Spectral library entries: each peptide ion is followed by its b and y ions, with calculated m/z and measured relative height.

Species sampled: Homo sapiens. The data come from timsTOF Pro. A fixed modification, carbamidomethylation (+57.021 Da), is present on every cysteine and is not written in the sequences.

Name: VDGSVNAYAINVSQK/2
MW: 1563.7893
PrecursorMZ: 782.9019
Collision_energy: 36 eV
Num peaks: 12
359.156 100 b4
458.225 42 b5
461.272 67 y4
575.315 89 y5
643.305 33 b7
688.399 43 y6
759.436 50 y7
806.368 74 b8
922.499 70 y8
993.536 47 y9
1107.579 79 y10
1350.701 29 y13

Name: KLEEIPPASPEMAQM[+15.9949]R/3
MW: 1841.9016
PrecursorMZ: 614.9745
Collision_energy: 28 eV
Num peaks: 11
355.708 90 b6^2
439.697 98 y7^2
500.271 31 b4
521.250 100 y4
613.356 47 b5
615.784 38 y11^2
652.291 49 y5
761.385 50 b14^2
878.386 60 y7
965.418 64 y8
965.530 54 b9

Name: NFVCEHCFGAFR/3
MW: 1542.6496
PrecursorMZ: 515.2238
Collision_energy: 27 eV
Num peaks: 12
322.187 50 y2
393.224 60 y3
447.706 94 y7^2
450.246 46 y4
547.713 55 b8^2
592.242 69 y9^2
597.314 100 y5
641.776 50 y10^2
757.345 34 y6
894.404 36 y7
1023.447 37 y8
1183.477 36 y9

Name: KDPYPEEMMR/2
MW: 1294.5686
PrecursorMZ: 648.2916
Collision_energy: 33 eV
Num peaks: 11
306.159 96 y2
341.182 65 b3
437.200 100 y3
504.245 71 b4
566.242 72 y4
601.298 58 b5
695.285 39 y5
792.338 99 y6
955.401 72 y7
1052.454 66 y8
1167.481 51 y9

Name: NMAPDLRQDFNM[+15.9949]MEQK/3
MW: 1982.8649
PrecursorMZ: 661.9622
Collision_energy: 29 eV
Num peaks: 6
317.128 94 b3
404.214 100 y3
728.340 6 y11^2
834.379 77 y13^2
869.898 87 y14^2
935.418 46 y15^2